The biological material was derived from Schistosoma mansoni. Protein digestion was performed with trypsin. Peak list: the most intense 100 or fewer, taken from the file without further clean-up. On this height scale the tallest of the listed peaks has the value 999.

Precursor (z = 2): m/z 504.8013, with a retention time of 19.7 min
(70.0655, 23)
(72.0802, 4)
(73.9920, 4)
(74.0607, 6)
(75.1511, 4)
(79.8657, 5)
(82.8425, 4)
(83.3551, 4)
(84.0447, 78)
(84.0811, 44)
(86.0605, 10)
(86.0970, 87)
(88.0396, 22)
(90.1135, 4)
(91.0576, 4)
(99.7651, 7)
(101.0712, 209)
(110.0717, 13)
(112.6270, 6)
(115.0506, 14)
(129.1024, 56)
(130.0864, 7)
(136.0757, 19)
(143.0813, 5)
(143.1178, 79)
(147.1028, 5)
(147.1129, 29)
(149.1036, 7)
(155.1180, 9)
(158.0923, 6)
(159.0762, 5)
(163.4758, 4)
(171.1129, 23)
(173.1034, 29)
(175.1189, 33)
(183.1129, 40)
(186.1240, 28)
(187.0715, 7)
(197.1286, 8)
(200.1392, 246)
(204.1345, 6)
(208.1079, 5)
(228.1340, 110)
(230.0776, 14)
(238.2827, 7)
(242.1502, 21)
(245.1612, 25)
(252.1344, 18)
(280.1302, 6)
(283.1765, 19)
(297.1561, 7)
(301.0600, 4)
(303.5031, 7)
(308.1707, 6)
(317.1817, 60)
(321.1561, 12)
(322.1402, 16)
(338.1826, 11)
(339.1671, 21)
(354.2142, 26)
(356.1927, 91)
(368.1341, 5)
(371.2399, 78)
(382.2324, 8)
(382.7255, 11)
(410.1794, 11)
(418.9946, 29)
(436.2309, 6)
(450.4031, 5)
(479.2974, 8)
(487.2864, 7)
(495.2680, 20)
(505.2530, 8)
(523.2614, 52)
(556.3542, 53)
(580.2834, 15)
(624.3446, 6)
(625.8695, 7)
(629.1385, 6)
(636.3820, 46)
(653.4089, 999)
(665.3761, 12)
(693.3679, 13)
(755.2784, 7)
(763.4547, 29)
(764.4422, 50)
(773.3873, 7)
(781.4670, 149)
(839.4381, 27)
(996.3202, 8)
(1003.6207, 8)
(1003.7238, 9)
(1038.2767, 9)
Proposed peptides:
1. NLQPGKPVR, probability 0.99
Modified residues: none
Molecular formula: C44H77N15O12
Theoretical neutral mass: 1007.5876 Da
Error: +0.4 ppm
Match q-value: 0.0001
Protein match: Aconitate hydratase, mitochondrial (A0A3Q0KGR3)
Taxon: Schistosoma mansoni
Neutral mass: 1007.588 Da
Order not fixed by the main ion series: N1-L2, G5-K6, P7-V8
Ions assigned: 653.41 (y6); 200.14 (a2); 101.07 (imm(Q)); 781.47 (y7); 228.13 (b2); 356.19 (b3); 86.10 (imm(L/I)); 371.24 (y3); 84.04 (imm(Q-17)); 556.35 (y5); 764.44 (y7-17); 636.38 (y6-17); 84.08 (imm(K-17)); 175.12 (y1); 186.12 (int GK); 354.21 (y3-17); 70.07 (imm(P)); 339.17 (b3-17); 242.15 (int LQ); 283.18 (int PGK); 382.73 (y7-17^2); 338.18 (b3-18); 197.13 (int PV); 479.30 (int PGKPV); 158.09 (y1-17); 72.08 (imm(V))